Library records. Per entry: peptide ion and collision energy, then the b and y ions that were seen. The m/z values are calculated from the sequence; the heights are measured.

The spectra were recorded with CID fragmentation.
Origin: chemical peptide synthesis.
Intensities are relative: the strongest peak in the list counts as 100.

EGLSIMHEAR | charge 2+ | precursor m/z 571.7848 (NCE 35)
```
• 175.119 ... 14.49 = y1
• 187.071 ... 8.51 = b2
• 246.156 ... 38.48 = y2
• 300.155 ... 8.28 = b3
• 322.153 ... 3.40 = y5^2
• 375.199 ... 28.03 = y3
• 378.695 ... 9.70 = y6^2
• 387.187 ... 9.61 = b4
• 422.211 ... 59.47 = y7^2
• 449.210 ... 3.86 = b8^2
• 478.753 ... 21.85 = y8^2
• 500.271 ... 25.12 = b5
• 507.263 ... 61.91 = y9^2
• 512.258 ... 81.54 = y4
• 631.312 ... 5.61 = b6
• 643.298 ... 100.00 = y5
• 756.382 ... 39.53 = y6
• 768.371 ... 15.08 = b7
• 843.414 ... 55.52 = y7
• 897.413 ... 42.43 = b8
• 956.498 ... 1.50 = y8
• 968.451 ... 14.01 = b9
• 1013.520 ... 5.29 = y9
```

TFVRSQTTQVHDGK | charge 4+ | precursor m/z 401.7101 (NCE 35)
```
• 147.113 ... 0.16 = y1
• 152.745 ... 0.01 = y4^3
• 160.084 ... 0.18 = y3^2
• 204.134 ... 2.30 = y2
• 228.614 ... 0.38 = y4^2
• 249.123 ... 6.89 = b2
• 252.650 ... 0.24 = b4^2
• 262.136 ... 0.04 = y7^3
• 278.148 ... 0.28 = y5^2
• 295.819 ... 0.10 = y8^3
• 296.166 ... 0.12 = b5^2
• 319.161 ... 0.65 = y3
• 338.505 ... 0.07 = y9^3
• 342.177 ... 0.53 = y6^2
• 348.192 ... 0.16 = b3
• 360.195 ... 0.43 = b6^2
• 392.701 ... 1.65 = y7^2
• 410.719 ... 0.05 = b7^2
• 419.550 ... 2.82 = y11^3
• 443.225 ... 1.41 = y8^2
• 452.572 ... 100.00 = y12^3
• 456.220 ... 1.14 = y4
• 467.569 ... 1.95 = b12^3
• 486.576 ... 0.17 = b13^3
• 501.595 ... 17.00 = y13^3
• 504.293 ... 0.08 = b4
• 525.272 ... 0.27 = b9^2
• 550.770 ... 0.36 = y10^2
• 555.289 ... 0.77 = y5
• 591.325 ... 0.06 = b5
• 628.821 ... 0.10 = y11^2
• 683.347 ... 0.70 = y6
• 719.383 ... 0.05 = b6
• 751.889 ... 0.01 = y13^2
• 784.395 ... 0.12 = y7
• 820.431 ... 0.03 = b7
• 885.442 ... 0.02 = y8
• 1049.537 ... 0.01 = b9
```

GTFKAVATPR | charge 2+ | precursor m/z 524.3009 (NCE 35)
```
• 159.076 ... 0.24 = b2
• 175.119 ... 1.72 = y1
• 253.142 ... 0.07 = b5^2
• 272.166 ... 6.65 = y5^2
• 272.172 ... 6.65 = y2
• 306.145 ... 0.92 = b3
• 338.195 ... 0.45 = b7^2
• 371.732 ... 15.73 = y7^2
• 373.219 ... 12.60 = y3
• 434.240 ... 3.96 = b4
• 437.245 ... 0.25 = b9^2
• 444.257 ... 31.42 = y4
• 445.266 ... 16.82 = y8^2
• 495.790 ... 2.31 = y9^2
• 505.277 ... 16.17 = b5
• 543.325 ... 50.78 = y5
• 604.345 ... 10.71 = b6
• 614.362 ... 100.00 = y6
• 675.382 ... 6.78 = b7
• 742.457 ... 14.40 = y7
• 776.430 ... 4.54 = b8
• 873.483 ... 0.72 = b9
• 889.525 ... 2.93 = y8
• 990.573 ... 0.01 = y9
```

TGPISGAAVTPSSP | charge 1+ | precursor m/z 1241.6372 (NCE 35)
```
• 369.213 ... 1.51 = b4
• 387.187 ... 2.59 = y4
• 456.245 ... 0.52 = b5
• 488.235 ... 4.03 = y5
• 513.267 ... 0.65 = b6
• 584.304 ... 3.89 = b7
• 587.304 ... 1.05 = y6
• 655.341 ... 11.57 = b8
• 658.341 ... 2.24 = y7
• 729.378 ... 2.11 = y8
• 754.409 ... 63.48 = b9
• 786.399 ... 3.38 = y9
• 855.457 ... 100.00 = b10
• 873.431 ... 5.26 = y10
• 952.510 ... 3.39 = b11
• 986.515 ... 0.25 = y11
• 1039.542 ... 11.92 = b12
• 1083.568 ... 11.60 = y12
• 1126.574 ... 92.29 = b13
• 1140.589 ... 0.57 = y13
```

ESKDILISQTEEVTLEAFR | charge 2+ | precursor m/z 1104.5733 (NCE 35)
```
• 322.187 ... 0.38 = y2
• 345.177 ... 0.81 = b3
• 393.224 ... 6.04 = y3
• 460.204 ... 2.02 = b4
• 522.267 ... 8.83 = y4
• 558.301 ... 0.56 = b10^2
• 573.288 ... 5.41 = b5
• 635.351 ... 6.67 = y5
• 686.372 ... 6.70 = b6
• 687.343 ... 1.62 = b12^2
• 736.399 ... 24.73 = y6
• 787.401 ... 0.79 = b14^2
• 799.456 ... 15.95 = b7
• 818.433 ... 0.47 = y14^2
• 835.467 ... 10.39 = y7
• 874.975 ... 0.50 = y15^2
• 886.488 ... 5.54 = b8
• 908.465 ... 0.69 = b16^2
• 932.489 ... 0.48 = y16^2
• 964.510 ... 10.59 = y8
• 996.536 ... 15.43 = y17^2
• 1014.547 ... 5.87 = b9
• 1017.518 ... 0.77 = b18^2
• 1093.552 ... 8.96 = y9
• 1115.594 ... 1.31 = b10
• 1194.600 ... 21.31 = y10
• 1244.637 ... 3.74 = b11
• 1322.659 ... 14.60 = y11
• 1373.679 ... 3.87 = b12
• 1409.691 ... 100.00 = y12
• 1472.748 ... 9.02 = b13
• 1522.775 ... 35.11 = y13
• 1573.796 ... 2.46 = b14
• 1635.859 ... 23.73 = y14
• 1686.880 ... 4.02 = b15
• 1748.943 ... 6.18 = y15
• 1815.922 ... 4.43 = b16
• 1863.970 ... 6.04 = y16
• 1886.959 ... 1.13 = b17
```

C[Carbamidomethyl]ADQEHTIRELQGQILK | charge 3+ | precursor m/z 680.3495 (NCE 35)
```
• 232.075 ... 5.17 = b2
• 251.173 ... 0.62 = y4^2
• 260.197 ... 4.87 = y2
• 343.713 ... 1.99 = y6^2
• 347.102 ... 9.09 = b3
• 371.135 ... 2.93 = b6^2
• 373.281 ... 3.48 = y3
• 400.255 ... 1.32 = y7^2
• 475.161 ... 3.45 = b4
• 478.201 ... 1.67 = b8^2
• 501.340 ... 2.31 = y4
• 542.827 ... 14.87 = y9^2
• 556.251 ... 11.24 = b9^2
• 558.361 ... 11.66 = y5
• 599.369 ... 13.72 = y10^2
• 604.203 ... 6.12 = b5
• 620.772 ... 7.75 = b10^2
• 649.893 ... 34.33 = y11^2
• 686.420 ... 2.90 = y6
• 718.423 ... 41.75 = y12^2
• 741.262 ... 15.93 = b6
• 741.344 ... 15.93 = b12^2
• 769.854 ... 3.78 = b13^2
• 782.944 ... 26.34 = y13^2
• 799.504 ... 4.50 = y7
• 833.884 ... 33.47 = b14^2
• 842.310 ... 5.97 = b7
• 846.973 ... 37.23 = y14^2
• 890.426 ... 32.96 = b15^2
• 904.487 ... 100.00 = y15^2
• 928.546 ... 5.52 = y8
• 940.005 ... 13.10 = y16^2
• 946.968 ... 28.34 = b16^2
• 955.394 ... 4.78 = b8
• 1084.647 ... 1.99 = y9
• 1111.495 ... 0.68 = b9
• 1240.537 ... 0.34 = b10
• 1298.779 ... 0.75 = y11
• 1353.622 ... 0.72 = b11
```